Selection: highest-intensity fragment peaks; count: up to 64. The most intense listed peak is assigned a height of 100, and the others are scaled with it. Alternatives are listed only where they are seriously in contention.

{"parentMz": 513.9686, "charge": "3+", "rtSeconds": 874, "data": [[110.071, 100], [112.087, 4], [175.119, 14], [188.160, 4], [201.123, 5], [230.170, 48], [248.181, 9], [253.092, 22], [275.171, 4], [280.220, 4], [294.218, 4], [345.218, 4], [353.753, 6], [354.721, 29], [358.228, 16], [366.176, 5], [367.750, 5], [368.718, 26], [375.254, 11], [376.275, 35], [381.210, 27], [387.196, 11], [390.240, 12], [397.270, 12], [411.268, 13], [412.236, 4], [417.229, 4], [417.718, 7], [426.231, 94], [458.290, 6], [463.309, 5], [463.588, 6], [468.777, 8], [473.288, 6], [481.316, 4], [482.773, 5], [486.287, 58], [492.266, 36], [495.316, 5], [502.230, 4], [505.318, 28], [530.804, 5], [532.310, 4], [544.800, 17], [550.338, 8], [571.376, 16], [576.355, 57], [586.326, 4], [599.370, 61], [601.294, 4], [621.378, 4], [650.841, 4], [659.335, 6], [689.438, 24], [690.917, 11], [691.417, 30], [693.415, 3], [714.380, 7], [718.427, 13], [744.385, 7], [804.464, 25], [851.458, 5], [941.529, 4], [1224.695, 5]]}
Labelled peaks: y1 +K[+229.1629] at 376.275, y2 +E at 505.318, y3 +A at 576.355, y4 +I at 689.438, y5 +D at 804.464, y6 +H at 941.529, b1 +[+229.1629]-Q at 358.228, b2 +Q at 486.287, b3 +L at 599.370, b4++ +H at 368.718, b5 +D at 851.458, b5++ at 426.231, b6++ +I at 482.773, b5-H2O++ at 417.229, b5-NH3++ at 417.718, a2 at 458.290, a3 at 571.376, internal HD at 253.092, internal LHD at 366.176, imm. H at 110.071, cleaved tag at 230.170
Peptide: [+229.1629]-QQLHDIAEK[+229.1629]
Posterior probability: 0.99
Other candidates: none
Monoisotopic mass: 1538.8822 Da
Matched intensity: 63%
Protein match: Collectin-12 (COLEC12, Q2LK54)
Species: Gallus gallus
Observed mass: 1538.884 Da
Residues whose order the peaks leave open: none

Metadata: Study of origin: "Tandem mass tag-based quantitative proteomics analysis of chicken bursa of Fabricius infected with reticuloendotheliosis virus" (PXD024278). The sample was taken from Gallus gallus. The sample: strain: specific-pathogen-free chicken; material: bursa of Fabricius; fraction: 8. The proteins had been digested by trypsin. The mass spectrometer used was Q Exactive Plus, with HCD as the fragmentation method.